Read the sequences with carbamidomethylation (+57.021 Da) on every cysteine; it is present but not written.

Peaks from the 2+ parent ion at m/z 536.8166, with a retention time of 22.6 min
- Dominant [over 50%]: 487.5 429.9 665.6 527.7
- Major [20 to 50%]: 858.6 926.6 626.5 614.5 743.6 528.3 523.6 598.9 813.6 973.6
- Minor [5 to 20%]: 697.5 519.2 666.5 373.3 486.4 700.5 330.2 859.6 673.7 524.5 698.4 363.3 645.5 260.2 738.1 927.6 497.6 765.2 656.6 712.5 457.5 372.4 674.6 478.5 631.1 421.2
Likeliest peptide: VDDEKIILK
Assignment confidence: firm
Modifications: none
Molecular formula: C48H85N11O16
Intensity explained: 59%
Source protein: Transition state regulatory protein AbrB (abrB, P08874)
Species: Bacillus subtilis
Order not fixed by the main ion series: none
Matched peaks: 260.2 is y2+ | 330.2 is b3+ | 372.4 is y6++ | 373.3 is y3+ | 429.9 is y7++ | 486.4 is y4+ | 487.5 is y8++ | 527.7 is precursor-H2O++ | 614.5 is y5+ | 700.5 is b6+ | 743.6 is y6+ | 813.6 is b7+ | 858.6 is y7+ | 859.6 is y7+ isotope | 926.6 is b8+ | 927.6 is b8+ isotope | 973.6 is y8+

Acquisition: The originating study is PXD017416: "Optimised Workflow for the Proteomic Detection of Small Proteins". Organism: Bacillus subtilis subsp. subtilis str. 168. Sample conditions: strain: 168 trp+; material: cells (intracellular proteins); extract: Arg-C digest; method: LTQ Orbitrap Elite, CID. Peptides were fragmented with CID. Fragments were measured at unit resolution, so match them within 0.5 m/z.